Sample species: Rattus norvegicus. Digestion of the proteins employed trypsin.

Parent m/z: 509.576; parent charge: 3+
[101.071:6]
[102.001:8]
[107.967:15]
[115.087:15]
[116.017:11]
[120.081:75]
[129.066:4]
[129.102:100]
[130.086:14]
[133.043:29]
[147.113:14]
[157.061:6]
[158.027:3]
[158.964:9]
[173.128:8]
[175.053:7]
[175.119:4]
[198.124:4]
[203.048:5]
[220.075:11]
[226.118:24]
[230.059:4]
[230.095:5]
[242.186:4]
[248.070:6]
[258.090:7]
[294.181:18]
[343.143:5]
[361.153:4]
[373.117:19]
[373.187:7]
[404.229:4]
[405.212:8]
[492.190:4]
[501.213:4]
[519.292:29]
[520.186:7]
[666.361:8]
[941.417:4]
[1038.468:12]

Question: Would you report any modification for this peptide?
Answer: Yes, list carbamidomethylation on C1 and carbamidomethylation on C6.

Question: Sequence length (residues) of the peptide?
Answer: The peptide is 12 residues long.

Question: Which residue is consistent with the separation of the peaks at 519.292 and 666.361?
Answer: Gap of 147.069 observed, consistent with residue mass 147.068 for phenylalanine (F).

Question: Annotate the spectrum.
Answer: y1 147.113, y2 294.181, y4 519.292, y5 666.361, y7 941.417, y8 1038.468, b2 248.070, b3 361.153, y1-H2O 129.102, y1-NH3 130.086, y3-H2O 404.229, y3-NH3 405.212, b2-H2O 230.059, b3-H2O 343.143, a1 133.043, a2 220.075, internal-PQ-CO 198.124, internal-PQ 226.118, internal-PC(+57.02)-CO 230.095, internal-LK 242.186, internal-PC(+57.02) 258.090, internal-PC(+57.02)D 373.117, internal-FPQ 373.187, internal-KPC(+57.02)D 501.213, internal-PC(+57.02)DF 520.186, Imm-Q 101.071, Imm-F 120.081

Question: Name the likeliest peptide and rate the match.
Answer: C(+57.02)SLKPC(+57.02)DFPQFK (firm)

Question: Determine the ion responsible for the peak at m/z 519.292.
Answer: The peak at m/z 519.292 belongs to y4, i.e. the last 4 residues (PQFK), charge 1+.

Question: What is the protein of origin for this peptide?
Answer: Complement factor H (Cfh, Q91YB6), residues 320 to 331 (shared; other genes: 1).